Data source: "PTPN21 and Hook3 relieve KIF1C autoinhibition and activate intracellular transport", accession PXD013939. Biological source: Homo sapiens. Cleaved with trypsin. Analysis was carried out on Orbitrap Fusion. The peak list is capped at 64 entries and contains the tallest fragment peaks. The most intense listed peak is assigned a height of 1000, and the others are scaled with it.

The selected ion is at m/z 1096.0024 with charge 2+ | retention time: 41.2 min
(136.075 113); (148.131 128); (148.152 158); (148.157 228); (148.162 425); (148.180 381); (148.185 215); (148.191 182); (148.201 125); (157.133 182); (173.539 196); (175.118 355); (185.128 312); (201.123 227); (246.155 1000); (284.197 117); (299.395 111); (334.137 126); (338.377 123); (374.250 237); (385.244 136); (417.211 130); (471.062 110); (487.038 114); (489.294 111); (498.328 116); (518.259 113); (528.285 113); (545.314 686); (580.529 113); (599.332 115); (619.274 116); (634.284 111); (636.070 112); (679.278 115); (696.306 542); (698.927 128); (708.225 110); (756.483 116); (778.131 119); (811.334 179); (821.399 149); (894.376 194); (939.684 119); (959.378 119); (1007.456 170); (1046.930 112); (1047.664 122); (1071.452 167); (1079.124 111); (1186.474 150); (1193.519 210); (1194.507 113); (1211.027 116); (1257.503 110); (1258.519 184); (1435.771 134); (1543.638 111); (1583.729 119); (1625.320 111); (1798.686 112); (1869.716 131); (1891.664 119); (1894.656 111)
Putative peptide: LAVTSYADIADLM(+15.99)DC(+47.98)GNKAR
Probability: 90%
Monoisotopic mass: 2189.9933 Da; Bond coverage: 12 of 19; Species: Homo sapiens; Precursor neutral mass: 2189.990 Da; Stretches of unproven order: L1-A2, S5-D8, I9-A10, L12-M13, G16-N17
Fragment matches: Y immonium = 136.075, a2 = 157.133, y1 = 175.118, b2 = 185.128, int(VT) = 201.123, y2 = 246.155, b3 = 284.197, y3 = 374.250, b4 = 385.244, y5-NH3 = 528.285, y5 = 545.314, y6-NH3 = 679.278, y6 = 696.306, y7 = 811.334, b8 = 821.399, y9-CH4SO = 1007.456, y9 = 1071.452, y10 = 1186.474, y11-CH4SO = 1193.519